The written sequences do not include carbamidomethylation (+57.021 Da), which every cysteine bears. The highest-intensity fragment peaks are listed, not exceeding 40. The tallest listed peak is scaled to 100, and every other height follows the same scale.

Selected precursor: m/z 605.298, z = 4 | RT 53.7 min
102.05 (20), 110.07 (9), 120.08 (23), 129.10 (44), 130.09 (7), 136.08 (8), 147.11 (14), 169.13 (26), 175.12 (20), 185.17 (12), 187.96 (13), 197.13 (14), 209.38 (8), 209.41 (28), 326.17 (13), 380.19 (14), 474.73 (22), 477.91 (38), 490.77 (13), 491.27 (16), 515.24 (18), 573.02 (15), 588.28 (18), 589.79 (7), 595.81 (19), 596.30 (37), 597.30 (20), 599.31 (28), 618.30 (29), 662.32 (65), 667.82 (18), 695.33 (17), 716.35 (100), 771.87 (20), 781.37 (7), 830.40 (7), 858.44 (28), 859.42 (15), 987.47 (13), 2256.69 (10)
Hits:
- KEQEFPVEPVGEKSNYICHK [90%]
Chemical formula: C107H164N28O34S; Calculated monoisotopic mass: 2417.1685 Da; From protein: Rho-associated protein kinase 2 (ROCK2, O75116); Protein positions: 1240-1259; Species: Homo sapiens; Observed mass: 2417.163 Da; Residues whose order the peaks leave open: K1-E4, E12-H19
Fragment annotation:
102.05 → E immonium
110.07 → H immonium
120.08 → F immonium
129.10 → y1-18
130.09 → y1-17
136.08 → Y immonium
147.11 → y1
169.13 → internal-PV-28
197.13 → internal-PV
326.17 → internal-PVE
380.19 → b6^2
477.91 → y12^3
515.24 → b4
589.79 → y9^2
618.30 → y10^2
662.32 → b5
667.82 → y11^2
716.35 → y12^2
771.87 → y13-18^2
830.40 → y14^2
858.44 → b7
987.47 → b8

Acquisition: Sample species: Homo sapiens. Sample conditions: material: cultured breast cancer cells. The sample was digested using trypsin. The method of fragmentation was HCD.